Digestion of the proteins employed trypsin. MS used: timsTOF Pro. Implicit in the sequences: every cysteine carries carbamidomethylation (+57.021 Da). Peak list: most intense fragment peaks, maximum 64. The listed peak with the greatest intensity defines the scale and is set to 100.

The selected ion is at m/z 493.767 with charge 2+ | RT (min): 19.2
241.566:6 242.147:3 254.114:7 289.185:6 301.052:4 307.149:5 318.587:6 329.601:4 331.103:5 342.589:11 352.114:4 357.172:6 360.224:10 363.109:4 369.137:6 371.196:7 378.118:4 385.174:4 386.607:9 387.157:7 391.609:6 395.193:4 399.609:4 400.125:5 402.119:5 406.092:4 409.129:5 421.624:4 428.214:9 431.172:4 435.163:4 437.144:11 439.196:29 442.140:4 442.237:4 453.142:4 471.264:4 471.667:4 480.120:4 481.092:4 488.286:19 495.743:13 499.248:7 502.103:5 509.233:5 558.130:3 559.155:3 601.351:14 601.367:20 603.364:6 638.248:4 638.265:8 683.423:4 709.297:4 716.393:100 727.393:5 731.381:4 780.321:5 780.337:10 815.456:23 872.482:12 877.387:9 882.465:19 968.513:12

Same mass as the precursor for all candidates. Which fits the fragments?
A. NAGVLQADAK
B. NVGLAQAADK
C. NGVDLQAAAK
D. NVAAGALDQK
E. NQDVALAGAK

C, which is NGVDLQAAAK. Matched fragment ions of the b and y series: 1 for A, 2 for B, 8 for C, 1 for D and 1 for E.

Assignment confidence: 99%
What each peak is: 289.185 y3, 360.224 y4, 488.286 y5, 601.367 y6, 716.393 y7, 815.456 y8, 872.482 y9, 499.248 b5, 471.264 y5-NH3, 254.114 b3-NH3, 369.137 b4-NH3, 428.214 int(DLQA)